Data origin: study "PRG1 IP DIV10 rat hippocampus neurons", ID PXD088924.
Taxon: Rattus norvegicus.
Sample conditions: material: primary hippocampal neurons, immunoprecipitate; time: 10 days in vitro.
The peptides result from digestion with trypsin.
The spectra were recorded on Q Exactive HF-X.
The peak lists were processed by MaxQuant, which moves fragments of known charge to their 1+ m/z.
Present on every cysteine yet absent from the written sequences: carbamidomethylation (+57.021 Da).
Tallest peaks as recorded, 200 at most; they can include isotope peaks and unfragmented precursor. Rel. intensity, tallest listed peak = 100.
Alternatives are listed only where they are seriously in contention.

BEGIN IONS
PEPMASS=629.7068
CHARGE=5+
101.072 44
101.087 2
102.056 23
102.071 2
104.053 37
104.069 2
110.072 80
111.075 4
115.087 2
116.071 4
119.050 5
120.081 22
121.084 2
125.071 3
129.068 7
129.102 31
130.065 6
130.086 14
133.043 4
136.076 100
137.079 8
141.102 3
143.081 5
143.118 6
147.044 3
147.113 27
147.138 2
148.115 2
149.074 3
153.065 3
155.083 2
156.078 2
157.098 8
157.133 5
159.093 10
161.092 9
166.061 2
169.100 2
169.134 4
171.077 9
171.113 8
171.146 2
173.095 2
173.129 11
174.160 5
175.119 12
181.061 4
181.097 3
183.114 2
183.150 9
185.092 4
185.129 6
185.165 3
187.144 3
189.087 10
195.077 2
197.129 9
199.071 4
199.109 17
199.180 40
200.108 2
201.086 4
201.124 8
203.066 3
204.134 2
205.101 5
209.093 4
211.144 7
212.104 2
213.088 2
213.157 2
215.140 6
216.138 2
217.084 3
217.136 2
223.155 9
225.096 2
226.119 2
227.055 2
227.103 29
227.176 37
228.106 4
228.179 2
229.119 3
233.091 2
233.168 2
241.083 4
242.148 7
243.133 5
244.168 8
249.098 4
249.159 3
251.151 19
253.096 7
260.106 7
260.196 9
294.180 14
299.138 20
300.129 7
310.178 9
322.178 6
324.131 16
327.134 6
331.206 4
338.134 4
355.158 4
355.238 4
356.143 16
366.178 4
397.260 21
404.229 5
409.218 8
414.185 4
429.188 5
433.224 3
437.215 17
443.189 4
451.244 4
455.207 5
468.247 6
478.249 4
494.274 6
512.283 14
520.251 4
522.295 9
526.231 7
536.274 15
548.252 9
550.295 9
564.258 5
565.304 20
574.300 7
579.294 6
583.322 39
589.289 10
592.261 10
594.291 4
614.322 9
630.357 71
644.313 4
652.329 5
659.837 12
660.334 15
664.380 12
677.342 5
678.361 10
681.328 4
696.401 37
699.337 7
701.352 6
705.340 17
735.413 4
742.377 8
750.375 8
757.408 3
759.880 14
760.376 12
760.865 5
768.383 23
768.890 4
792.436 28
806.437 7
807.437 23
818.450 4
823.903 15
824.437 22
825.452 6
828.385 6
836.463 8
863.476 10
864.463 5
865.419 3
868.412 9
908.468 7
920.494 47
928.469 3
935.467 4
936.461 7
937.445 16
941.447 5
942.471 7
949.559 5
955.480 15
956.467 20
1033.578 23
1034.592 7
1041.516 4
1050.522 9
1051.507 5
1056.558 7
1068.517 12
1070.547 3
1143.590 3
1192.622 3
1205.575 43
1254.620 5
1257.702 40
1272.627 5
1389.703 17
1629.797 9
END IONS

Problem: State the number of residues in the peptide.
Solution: 26 residues.

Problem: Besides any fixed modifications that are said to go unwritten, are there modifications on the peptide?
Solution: No reportable modification.

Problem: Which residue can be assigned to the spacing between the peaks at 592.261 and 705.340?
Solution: The difference is 113.079, which corresponds to leucine or isoleucine (L/I), residue mass 113.084.

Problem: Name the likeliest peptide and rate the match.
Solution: YYQHLYSIHLAEQPEESTMQLADHIK [high]

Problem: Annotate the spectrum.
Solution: [(101.072, "imm. Q"), (102.056, "imm. E"), (104.053, "imm. M"), (110.072, "imm. H"), (111.075, "imm. H M+1"), (129.102, "y1-H2O"), (130.086, "y1-NH3"), (136.076, "imm. Y"), (137.079, "imm. Y M+1"), (147.113, "y1"), (148.115, "y1 M+1"), (260.196, "y2"), (299.138, "a2"), (324.131, "int(ADH)"), (327.134, "b2"), (366.178, "int(DHI)"), (397.260, "y3"), (404.229, "y7-NH3²⁺"), (429.188, "int(YQH)"), (437.215, "int(LADH)"), (478.249, "y8²⁺"), (494.274, "y4-H2O"), (512.283, "y4"), (564.258, "a4"), (565.304, "y5-H2O"), (583.322, "y5"), (592.261, "b4"), (594.291, "b9-H2O²⁺"), (659.837, "b10²⁺"), (660.334, "b10²⁺ M+1"), (677.342, "a5"), (696.401, "y6"), (701.352, "y12²⁺"), (705.340, "b5"), (759.880, "b12²⁺"), (760.376, "b12²⁺ M+1"), (807.437, "y7-NH3"), (823.903, "b13²⁺"), (868.412, "b6"), (1050.522, "b8-H2O"), (1051.507, "b8-NH3"), (1056.558, "y9"), (1068.517, "b8"), (1143.590, "y10"), (1205.575, "b9"), (1254.620, "y11-H2O"), (1272.627, "y11"), (1389.703, "b11"), (1629.797, "b13-NH3")]

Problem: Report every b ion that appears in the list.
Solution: b2, b4, b5, b6, b8, b9, b10, b11, b12 and b13.

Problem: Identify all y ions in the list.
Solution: y1, y2, y3, y4, y5, y6, y8, y9, y10, y11 and y12.

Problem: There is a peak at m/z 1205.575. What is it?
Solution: m/z 1205.575 represents b9, namely the first 9 residues (YYQHLYSIH), charge 1+.

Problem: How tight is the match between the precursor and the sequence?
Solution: By calculation the m/z is 629.7077, which means an error of -1.5 ppm.